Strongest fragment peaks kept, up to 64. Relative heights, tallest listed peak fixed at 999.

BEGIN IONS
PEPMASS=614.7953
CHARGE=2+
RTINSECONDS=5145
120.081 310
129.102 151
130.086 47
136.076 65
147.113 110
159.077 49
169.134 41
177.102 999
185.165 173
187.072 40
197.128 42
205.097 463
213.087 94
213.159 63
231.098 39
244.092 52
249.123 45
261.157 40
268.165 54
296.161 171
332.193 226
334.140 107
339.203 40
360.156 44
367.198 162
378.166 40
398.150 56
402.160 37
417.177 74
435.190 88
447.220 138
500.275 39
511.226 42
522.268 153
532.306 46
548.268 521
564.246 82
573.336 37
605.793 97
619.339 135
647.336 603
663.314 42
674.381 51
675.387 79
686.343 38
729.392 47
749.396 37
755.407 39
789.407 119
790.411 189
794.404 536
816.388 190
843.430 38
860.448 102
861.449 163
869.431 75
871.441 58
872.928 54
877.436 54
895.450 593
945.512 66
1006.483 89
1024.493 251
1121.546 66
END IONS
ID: GFETFVTDGQK
Confidence in the match: confident, 99%
Elemental formula: C55H81N13O19; Calculated mass: 1227.5772 Da; Share of listed intensity explained: 67%; Bonds covered: 8 of 10; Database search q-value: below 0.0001; Order not fixed by the main ion series: G1-F2, G9-Q10
Marked peaks: imm F at 120.081, y1-H2O at 129.102, y1-NH3 at 130.086, y1 at 147.113, a2 at 177.102, b2 at 205.097, ET-H2O internal at 213.087, ET internal at 231.098, TF internal at 249.123, y3 at 332.193, b3 at 334.140, FET-H2O internal at 360.156, FET internal at 378.166, TDGQ internal at 402.160, b4-H2O at 417.177, b4 at 435.190, y4 at 447.220, y5 at 548.268, b5-H2O at 564.246, p-H2O²⁺ at 605.793, y6 at 647.336, b6-H2O at 663.314, y7 at 794.404, y8-H2O at 877.436, y8 at 895.450, y9-H2O at 1006.483, y9 at 1024.493

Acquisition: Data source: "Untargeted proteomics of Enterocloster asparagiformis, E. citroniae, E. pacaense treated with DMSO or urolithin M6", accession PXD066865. Anaerobic cultures treated 4 h with 50 µM urolithin M6 or DMSO; cells pelleted, PBS-washed, sonicated in Tris/NaCl lysis buffer with protease inhibitors; soluble proteins analysed by untargeted LC-MS/MS on an Orbitrap Fusion. Sample details: material: cell lysate; treatment: vehicle (DMSO); time: 4 h. The sample was digested using trypsin. Instrument of acquisition: Orbitrap Fusion.